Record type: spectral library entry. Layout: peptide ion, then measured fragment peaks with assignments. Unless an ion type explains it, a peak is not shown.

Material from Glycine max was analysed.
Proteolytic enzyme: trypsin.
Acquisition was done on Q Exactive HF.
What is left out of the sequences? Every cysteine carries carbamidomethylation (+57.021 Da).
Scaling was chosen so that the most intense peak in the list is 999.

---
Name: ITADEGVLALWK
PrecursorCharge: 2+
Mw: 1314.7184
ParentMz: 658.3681
mz_array: [187.144, 215.139, 197.128, 333.192, 1101.594, 147.113, 145.097, 517.314, 159.092, 786.488, 446.276, 1030.556, 630.398, 129.102, 173.092, 915.529, 288.119, 187.071, 1202.639, 268.166, 130.086, 102.056, 245.076, 185.128, 302.098, 286.139, 157.133, 341.217, 159.077, 270.182]
intensity_array: [999, 617, 611, 474, 376, 349, 308, 301, 295, 291, 262, 255, 253, 244, 218, 202, 178, 171, 170, 164, 145, 121, 119, 110, 98, 96, 94, 91, 78, 67]
ann: ["a2", "b2", "b2-18", "y2", "y10", "y1", "int. TA-28", "y4", "W immonium", "y7", "y3", "y9", "y5", "y1-18", "int. TA", "y8", "int. TAD", "int. AD", "y11", "b3-18", "y1-17", "E immonium", "int. DE", "int. LA", "int. DEG", "int. EGV", "int. LA-28", "int. GVLA", "int. AD-28", "int. GVL"]
Chance of being right: 0.99